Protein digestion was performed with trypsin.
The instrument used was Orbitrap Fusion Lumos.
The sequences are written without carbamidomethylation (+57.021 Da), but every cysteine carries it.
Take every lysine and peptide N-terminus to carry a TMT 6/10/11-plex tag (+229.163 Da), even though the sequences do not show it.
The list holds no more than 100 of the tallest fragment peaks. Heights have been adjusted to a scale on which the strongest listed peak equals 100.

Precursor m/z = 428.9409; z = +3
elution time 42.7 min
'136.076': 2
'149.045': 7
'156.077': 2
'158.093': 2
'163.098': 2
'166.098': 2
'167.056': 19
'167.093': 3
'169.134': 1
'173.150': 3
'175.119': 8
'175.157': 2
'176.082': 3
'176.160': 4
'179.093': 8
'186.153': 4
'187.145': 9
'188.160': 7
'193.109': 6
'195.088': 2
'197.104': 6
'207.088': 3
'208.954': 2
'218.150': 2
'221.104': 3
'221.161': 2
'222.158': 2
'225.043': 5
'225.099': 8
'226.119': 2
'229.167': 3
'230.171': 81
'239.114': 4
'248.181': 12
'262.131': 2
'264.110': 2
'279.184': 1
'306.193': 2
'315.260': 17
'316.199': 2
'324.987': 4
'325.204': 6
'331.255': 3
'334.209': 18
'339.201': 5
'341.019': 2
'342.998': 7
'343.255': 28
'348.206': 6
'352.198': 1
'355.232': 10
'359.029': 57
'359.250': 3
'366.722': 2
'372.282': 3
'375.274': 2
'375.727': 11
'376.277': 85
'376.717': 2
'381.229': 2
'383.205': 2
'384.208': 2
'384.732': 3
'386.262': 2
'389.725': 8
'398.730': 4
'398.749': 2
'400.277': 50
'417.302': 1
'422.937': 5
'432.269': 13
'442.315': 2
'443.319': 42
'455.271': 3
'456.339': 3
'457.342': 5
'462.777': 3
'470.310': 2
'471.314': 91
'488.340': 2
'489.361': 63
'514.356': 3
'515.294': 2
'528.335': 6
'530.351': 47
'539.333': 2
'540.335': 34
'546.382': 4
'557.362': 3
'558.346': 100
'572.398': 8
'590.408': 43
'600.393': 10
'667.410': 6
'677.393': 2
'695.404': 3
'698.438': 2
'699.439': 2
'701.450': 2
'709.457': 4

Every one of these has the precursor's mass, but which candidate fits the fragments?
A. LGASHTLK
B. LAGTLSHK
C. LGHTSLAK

Selected: A, LGASHTLK.

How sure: confident, 99%
Peak labels:
376.277: y1
489.361: y2
590.408: y3
343.255: b1
400.277: b2
471.314: b3
558.346: b4
695.404: b5
348.206: b5 2+
398.730: b6 2+
455.271: b7 2+
359.250: y1-NH3
572.398: y3-H2O
709.457: y4-H2O
355.232: y4-H2O 2+
398.749: y5-H2O 2+
462.777: y7-H2O 2+
540.335: b4-H2O
677.393: b5-H2O
339.201: b5-H2O 2+
389.725: b6-H2O 2+
315.260: a1
372.282: a2
443.319: a3
530.351: a4
667.410: a5
422.937: parent-H2O 3+
197.104: internal SH-CO
207.088: internal SH-H2O
221.104: internal HT-H2O
225.099: internal SH
239.114: internal HT
352.198: internal HTL
230.171: whole tag